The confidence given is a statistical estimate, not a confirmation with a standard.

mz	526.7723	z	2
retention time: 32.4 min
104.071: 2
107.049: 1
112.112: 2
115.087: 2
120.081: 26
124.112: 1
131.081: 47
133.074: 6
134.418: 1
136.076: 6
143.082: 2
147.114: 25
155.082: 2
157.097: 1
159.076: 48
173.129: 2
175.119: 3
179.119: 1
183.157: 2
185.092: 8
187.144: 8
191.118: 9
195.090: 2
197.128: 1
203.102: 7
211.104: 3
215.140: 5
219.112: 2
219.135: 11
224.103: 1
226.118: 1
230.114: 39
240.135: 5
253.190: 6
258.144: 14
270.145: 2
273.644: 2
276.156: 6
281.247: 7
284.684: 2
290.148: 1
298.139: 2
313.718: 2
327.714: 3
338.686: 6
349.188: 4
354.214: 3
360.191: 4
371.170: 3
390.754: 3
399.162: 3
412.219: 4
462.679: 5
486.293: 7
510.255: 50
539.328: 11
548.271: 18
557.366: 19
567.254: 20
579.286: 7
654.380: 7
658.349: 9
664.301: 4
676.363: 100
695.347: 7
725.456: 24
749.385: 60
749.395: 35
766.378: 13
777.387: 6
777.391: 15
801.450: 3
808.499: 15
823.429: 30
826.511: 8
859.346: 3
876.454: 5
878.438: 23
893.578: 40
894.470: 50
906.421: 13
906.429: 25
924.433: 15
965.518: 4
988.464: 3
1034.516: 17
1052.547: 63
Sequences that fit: {"SAFIMNLEK": 0.80}
Observed mass: 1051.530 Da
Fragment ions: [(120.081, "F immonium"), (131.081, "a2"), (147.114, "y1"), (159.076, "b2"), (258.144, "y2-H2O"), (276.156, "y2"), (664.301, "b6"), (749.395, "a7"), (777.391, "b7"), (876.454, "y7-H2O"), (878.438, "a8"), (894.470, "y7"), (906.429, "b8"), (965.518, "y8"), (1052.547, "p")]

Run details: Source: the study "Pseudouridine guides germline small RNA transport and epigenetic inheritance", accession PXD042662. The sample material stems from Arabidopsis thaliana. The proteins had been digested by trypsin. What were the spectra measured on? Orbitrap Exploris 480.